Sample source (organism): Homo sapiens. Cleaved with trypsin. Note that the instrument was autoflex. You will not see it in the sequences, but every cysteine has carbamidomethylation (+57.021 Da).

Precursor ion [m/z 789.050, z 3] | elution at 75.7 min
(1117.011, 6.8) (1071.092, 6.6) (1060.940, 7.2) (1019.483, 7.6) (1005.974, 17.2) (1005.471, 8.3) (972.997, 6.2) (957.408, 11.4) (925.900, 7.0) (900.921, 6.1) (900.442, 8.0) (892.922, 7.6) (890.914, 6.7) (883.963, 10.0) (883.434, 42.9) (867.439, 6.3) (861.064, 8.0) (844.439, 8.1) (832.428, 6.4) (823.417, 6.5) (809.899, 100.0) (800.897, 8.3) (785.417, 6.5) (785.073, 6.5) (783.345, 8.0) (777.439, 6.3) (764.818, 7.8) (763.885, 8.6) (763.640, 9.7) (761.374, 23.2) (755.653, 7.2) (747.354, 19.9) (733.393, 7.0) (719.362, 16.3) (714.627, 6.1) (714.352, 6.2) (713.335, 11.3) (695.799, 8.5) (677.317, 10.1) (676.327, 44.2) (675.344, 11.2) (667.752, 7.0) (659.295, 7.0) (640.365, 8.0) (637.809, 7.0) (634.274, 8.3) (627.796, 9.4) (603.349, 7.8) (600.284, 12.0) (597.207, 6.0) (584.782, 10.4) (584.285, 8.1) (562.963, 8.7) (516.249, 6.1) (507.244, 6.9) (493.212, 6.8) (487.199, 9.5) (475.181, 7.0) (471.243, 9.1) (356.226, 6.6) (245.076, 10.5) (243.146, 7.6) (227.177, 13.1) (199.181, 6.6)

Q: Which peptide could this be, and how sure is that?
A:
* LLQ[Deamidated]DEFPGIPSPLDAAVECHR (confidence 95%)

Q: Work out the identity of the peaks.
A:
m/z 199.181: a2
m/z 227.177: b2
m/z 245.076: int Q[Deamidated]D
m/z 471.243: b4
m/z 487.199: int LQ[Deamidated]DE
m/z 584.285: y10++
m/z 584.782: y10++ iso1
m/z 600.284: b5
m/z 627.796: y11++
m/z 676.327: y12++
m/z 719.362: a6
m/z 747.354: b6
m/z 761.374: y14++
m/z 800.897: y15-H2O++
m/z 809.899: y15++
m/z 883.434: y16++
m/z 957.408: y8
m/z 1005.471: y18++
m/z 1005.974: y18++ iso1

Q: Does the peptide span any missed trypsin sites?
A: No missed cleavages.